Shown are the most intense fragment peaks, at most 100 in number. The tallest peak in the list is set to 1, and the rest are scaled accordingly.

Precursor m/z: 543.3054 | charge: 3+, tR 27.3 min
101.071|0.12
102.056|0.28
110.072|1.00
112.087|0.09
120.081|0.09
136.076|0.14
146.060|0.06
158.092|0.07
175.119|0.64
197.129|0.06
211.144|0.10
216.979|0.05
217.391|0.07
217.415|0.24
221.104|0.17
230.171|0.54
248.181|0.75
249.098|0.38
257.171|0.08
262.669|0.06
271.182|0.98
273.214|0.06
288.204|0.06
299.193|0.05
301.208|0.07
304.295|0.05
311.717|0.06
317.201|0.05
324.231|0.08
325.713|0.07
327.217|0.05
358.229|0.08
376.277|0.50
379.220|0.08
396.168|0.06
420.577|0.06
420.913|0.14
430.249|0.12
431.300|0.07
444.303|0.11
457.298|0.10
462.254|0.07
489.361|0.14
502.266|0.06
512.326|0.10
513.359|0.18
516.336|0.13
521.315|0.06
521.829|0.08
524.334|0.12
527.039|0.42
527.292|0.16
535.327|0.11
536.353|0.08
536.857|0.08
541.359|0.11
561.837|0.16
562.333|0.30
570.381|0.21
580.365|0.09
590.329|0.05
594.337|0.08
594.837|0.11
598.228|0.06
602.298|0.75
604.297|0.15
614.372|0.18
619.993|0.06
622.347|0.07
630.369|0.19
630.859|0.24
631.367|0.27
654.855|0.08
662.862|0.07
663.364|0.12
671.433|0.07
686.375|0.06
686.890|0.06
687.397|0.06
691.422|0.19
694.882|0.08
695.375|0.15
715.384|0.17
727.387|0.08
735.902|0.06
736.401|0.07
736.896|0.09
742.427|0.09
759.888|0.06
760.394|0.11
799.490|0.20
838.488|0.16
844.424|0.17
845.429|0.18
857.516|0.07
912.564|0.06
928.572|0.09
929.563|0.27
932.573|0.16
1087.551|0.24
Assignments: 175.12: y(1), 444.30: y(3), 541.36: y(4), 271.18: y(4)++, 379.22: y(6)++, 301.21: b(1), 430.25: b(2), 614.37: b(4), 742.43: b(5), 1087.55: b(8), 727.39: b(11)++, 158.09: y(1)-NH3, 524.33: y(4)-NH3, 262.67: y(4)-NH3++, 273.21: a(1), 101.07: immonium Q, 102.06: immonium E, 112.09: immonium R-NH3, 230.17: cleaved tag
Top hit: (tmt)-AELAQETDPLRR
Assignment confidence: 99%
Theoretical neutral mass: 1626.8892 Da
Intensity explained: 25%
Bonds covered: 8 of 11
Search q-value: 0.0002
Protein: DNA polymerase delta catalytic subunit (Pold1, O54747)
Residues: 668-679
Species: Rattus norvegicus

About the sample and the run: Sample source (organism): Rattus norvegicus. Conditions of this sample: material: adenohypophysis; multiplexed conditions: negative control and GnRH (gonadorelin) treated. Digestion protease: trypsin. Mass spectrometer: Q Exactive HF. Fragmentation method: HCD.